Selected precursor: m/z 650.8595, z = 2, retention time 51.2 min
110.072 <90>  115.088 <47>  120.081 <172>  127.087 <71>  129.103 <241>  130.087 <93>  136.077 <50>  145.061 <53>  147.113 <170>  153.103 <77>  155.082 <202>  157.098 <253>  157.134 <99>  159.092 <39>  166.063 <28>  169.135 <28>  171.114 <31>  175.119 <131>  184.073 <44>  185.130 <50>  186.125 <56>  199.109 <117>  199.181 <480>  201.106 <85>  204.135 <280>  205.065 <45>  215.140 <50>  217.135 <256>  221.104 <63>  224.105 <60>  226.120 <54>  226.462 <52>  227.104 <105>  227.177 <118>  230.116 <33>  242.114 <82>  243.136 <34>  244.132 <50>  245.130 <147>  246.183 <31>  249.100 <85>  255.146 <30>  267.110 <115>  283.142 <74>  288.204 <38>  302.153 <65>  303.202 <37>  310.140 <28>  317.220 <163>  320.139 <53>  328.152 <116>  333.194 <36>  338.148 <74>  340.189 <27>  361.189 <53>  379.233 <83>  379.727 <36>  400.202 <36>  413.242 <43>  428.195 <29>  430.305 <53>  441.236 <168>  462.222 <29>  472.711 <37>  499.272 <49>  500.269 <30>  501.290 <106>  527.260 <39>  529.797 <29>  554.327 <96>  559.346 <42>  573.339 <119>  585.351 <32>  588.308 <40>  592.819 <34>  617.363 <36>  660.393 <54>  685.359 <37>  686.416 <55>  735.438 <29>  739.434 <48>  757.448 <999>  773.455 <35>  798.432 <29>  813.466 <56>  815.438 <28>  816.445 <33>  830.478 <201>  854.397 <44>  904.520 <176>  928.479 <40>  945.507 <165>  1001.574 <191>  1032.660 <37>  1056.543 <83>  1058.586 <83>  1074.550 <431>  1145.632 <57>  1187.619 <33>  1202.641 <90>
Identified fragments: 175.12 [y_1], 573.34 [y_5], 773.46 [y_7], 830.48 [y_8], 945.51 [y_9], 1074.55 [y_10], 227.18 [b_2], 928.48 [y_9-NH3], 1056.54 [y_10-H2O], 199.18 [a_2], 413.24 [LGEL internal]
Candidates:
1) LIEDGSLGELVR (99%)
Mods: none; Intensity explained: 20%; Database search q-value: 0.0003; Residues whose order the peaks leave open: S6-L7, G8-V11

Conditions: Proteolysis: trypsin. Fragmentation | HCD.